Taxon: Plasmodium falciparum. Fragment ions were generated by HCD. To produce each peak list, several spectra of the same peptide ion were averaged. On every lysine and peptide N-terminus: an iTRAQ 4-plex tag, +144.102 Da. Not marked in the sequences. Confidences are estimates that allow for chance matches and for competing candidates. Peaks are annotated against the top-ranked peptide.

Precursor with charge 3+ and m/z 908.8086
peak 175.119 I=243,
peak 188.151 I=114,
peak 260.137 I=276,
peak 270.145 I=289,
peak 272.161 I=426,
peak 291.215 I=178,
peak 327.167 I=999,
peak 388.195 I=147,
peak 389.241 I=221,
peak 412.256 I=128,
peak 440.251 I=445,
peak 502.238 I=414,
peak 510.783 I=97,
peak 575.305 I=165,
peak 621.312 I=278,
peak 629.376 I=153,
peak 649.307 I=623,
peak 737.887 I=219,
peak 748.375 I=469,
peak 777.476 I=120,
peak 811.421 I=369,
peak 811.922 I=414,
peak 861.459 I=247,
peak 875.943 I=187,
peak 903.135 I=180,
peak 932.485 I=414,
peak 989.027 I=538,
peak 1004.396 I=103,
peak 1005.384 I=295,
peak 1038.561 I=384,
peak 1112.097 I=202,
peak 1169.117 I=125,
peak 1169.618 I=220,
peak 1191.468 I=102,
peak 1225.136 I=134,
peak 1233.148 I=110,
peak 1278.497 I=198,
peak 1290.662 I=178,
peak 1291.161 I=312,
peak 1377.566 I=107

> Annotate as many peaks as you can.
y(1)+ = 175.119; y(6)+ = 777.476; y(6)++ = 389.241; y(8)++ = 510.783; y(9)++ = 575.305; y(12)++ = 737.887; y(13)++ = 811.421; y(14)++ = 875.943; y(15)++ = 932.485; y(16)++ = 989.027; y(17)++ = 1038.561; y(18)++ = 1112.097; y(19)++ = 1169.117; y(20)++ = 1233.148; b(1)+ = 260.137; b(2)+ = 388.195; b(3)+ = 502.238; b(4)+ = 649.307; b(5)+ = 748.375; b(6)+ = 861.459; a(4)+ = 621.312; precursor-NH3+++ = 903.135; y(13)++ isotope = 811.922; y(19)++ isotope = 1169.618

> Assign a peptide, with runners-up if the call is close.
DQNFVILEFPVEEQDRVLSFR
Reliability: secure
Close rivals: nothing close

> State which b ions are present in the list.
b1, b2, b3, b4, b5 and b6.